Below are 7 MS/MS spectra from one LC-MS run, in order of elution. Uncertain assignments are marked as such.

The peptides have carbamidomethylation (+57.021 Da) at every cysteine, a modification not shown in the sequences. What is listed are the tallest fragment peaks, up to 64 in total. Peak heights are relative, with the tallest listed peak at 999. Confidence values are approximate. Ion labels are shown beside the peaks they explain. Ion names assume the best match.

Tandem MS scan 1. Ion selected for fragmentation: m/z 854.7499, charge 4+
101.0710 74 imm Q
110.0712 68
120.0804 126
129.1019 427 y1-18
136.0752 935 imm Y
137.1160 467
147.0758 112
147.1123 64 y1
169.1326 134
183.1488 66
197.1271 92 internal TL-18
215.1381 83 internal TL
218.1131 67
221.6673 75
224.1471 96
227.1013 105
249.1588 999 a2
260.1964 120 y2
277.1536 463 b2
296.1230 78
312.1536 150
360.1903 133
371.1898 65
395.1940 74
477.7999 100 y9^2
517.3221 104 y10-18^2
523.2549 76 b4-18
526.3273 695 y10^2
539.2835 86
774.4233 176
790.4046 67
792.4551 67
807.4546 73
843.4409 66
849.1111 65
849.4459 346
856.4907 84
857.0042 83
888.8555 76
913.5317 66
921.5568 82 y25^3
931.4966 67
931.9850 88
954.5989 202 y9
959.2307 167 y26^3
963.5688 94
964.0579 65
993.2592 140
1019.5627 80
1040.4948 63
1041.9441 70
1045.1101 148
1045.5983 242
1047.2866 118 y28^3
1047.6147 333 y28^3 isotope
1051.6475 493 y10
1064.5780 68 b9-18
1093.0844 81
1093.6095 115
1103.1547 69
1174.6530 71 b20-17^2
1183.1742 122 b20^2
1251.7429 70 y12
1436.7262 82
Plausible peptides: {"YLYTLVITDKEKAEKLKQSLPPGLAVKELK": "fairly confident, 90%"}
Intensity explained: 57%

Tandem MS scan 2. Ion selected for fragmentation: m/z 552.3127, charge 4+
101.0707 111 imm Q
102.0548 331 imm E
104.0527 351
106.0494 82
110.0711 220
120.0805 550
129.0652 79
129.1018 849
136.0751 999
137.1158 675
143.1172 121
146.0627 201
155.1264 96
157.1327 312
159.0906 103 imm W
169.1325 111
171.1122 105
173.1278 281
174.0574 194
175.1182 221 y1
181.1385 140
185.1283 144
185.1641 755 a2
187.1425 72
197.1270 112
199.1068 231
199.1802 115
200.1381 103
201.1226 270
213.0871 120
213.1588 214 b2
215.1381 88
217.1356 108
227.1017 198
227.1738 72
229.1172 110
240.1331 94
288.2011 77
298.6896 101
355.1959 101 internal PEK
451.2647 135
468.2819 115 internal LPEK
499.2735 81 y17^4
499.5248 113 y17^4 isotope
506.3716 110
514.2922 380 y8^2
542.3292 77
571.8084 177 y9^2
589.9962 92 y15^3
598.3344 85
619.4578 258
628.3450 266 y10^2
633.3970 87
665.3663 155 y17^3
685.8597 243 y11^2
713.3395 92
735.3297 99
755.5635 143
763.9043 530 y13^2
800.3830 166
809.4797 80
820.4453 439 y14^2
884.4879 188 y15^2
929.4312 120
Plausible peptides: {"VLPEKLGVDLDAQTWRIPR": "confident, 99%"}
Intensity explained: 34%

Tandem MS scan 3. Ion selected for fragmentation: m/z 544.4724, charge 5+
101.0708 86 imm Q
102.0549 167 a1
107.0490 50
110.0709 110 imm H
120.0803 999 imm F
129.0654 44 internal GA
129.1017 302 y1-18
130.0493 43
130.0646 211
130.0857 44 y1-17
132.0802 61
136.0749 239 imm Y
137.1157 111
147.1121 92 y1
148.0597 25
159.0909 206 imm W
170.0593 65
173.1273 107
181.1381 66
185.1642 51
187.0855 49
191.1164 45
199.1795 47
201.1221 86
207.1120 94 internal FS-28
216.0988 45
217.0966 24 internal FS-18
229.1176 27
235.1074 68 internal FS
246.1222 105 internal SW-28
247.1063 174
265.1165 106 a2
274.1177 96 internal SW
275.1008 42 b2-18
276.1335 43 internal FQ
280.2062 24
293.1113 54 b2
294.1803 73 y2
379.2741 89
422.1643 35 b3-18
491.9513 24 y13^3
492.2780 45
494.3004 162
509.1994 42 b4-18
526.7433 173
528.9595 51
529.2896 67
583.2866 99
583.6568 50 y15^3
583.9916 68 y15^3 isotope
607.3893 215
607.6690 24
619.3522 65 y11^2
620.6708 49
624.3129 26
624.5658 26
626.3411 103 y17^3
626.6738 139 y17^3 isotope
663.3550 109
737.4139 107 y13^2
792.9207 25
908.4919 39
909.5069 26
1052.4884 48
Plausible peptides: {"EYFSWEGAFQHVGKAFNQGKIFK": "fairly confident, 90%"}
Intensity explained: 59%

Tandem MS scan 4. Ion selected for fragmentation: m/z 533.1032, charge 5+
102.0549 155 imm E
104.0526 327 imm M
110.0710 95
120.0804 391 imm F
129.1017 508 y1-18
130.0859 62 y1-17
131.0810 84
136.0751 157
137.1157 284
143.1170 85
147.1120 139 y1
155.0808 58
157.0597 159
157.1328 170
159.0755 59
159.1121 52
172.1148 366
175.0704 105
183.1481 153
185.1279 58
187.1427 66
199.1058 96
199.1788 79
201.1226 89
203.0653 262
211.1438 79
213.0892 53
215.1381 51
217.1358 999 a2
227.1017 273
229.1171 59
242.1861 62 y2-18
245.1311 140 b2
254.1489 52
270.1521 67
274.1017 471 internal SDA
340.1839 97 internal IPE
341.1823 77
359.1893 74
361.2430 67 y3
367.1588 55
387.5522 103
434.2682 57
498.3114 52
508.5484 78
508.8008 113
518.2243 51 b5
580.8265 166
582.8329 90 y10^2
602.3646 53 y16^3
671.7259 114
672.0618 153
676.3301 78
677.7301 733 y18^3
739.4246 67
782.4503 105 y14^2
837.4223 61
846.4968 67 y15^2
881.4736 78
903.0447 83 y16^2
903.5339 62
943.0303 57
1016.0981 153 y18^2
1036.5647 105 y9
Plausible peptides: {"MISDAIPELKASIKKGEDFVKTLK": "fairly confident, 90%"}
Intensity explained: 52%

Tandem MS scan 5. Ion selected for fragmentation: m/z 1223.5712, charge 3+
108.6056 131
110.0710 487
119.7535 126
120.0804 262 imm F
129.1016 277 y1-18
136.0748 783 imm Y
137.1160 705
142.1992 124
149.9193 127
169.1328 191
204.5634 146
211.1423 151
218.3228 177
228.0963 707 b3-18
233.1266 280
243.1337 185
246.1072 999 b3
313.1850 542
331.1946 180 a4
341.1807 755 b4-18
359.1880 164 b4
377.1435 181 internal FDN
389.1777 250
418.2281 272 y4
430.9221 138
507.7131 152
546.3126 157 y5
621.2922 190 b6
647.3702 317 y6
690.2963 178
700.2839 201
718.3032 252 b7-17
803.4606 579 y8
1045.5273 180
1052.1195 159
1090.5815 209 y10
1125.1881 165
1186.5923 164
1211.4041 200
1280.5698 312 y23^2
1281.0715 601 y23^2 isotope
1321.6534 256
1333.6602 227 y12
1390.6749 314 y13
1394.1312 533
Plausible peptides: {"SGTIFDNFLITNDEAYAEEFGNETWGVTKAAEK as its M+1 isotope": "leaning, 75%", "SGTIFDNFLITN[Deamidated]DEAYAEEFGNETWGVTKAAEK": "doubtful, 10%"}

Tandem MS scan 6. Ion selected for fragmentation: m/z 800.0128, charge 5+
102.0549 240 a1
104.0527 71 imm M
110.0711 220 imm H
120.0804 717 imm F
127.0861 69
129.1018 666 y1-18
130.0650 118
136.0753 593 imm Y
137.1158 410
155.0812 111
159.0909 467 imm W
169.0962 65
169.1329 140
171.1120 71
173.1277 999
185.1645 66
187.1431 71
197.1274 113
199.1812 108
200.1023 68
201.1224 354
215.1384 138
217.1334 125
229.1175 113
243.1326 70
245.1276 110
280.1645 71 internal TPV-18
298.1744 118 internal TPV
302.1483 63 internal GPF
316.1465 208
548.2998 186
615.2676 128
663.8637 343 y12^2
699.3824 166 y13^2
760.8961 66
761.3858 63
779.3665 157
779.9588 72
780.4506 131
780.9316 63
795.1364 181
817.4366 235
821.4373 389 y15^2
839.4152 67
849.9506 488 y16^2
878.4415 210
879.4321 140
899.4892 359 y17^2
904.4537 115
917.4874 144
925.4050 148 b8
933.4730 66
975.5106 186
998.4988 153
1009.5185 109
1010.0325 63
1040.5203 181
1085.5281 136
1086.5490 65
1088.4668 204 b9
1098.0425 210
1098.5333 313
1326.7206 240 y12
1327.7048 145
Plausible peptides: {"EALDHMVEYVAQNTPVTWLVGPFAPGITEKAPEEKK as its M+1 isotope": "tentative, 60%"}

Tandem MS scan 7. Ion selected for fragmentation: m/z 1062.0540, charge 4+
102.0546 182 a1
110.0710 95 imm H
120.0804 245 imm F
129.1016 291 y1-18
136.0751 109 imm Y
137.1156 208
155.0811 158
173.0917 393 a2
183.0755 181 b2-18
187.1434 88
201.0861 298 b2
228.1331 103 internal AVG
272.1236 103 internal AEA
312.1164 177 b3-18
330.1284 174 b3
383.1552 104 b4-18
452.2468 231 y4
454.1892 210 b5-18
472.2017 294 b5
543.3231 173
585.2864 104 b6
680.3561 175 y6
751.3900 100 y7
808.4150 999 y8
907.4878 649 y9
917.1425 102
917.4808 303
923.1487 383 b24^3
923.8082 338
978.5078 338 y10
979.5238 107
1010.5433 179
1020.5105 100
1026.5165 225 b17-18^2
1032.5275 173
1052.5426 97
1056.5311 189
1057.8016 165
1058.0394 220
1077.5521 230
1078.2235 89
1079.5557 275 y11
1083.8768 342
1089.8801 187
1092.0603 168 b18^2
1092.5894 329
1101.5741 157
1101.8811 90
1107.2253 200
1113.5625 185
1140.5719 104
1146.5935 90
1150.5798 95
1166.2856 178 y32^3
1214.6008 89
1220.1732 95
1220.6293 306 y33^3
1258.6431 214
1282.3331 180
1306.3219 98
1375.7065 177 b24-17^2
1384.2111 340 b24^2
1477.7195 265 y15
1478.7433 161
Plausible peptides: {"EAEAAIYHLQLFEELRRLAPITSDPTEATAVGAVEASFK as its M+1 isotope": "fairly confident, 90%"}
Intensity explained: 59%

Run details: The origin of the sample is Homo sapiens. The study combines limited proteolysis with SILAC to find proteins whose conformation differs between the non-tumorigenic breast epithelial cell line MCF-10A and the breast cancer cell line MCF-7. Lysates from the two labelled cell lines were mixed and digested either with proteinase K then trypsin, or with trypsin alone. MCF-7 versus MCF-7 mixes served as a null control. The sample: material: cell lysate; method: SILAC, Q Exactive; silac pair: MCF-10A vs MCF-7. Digested with trypsin. Frag. method: HCD.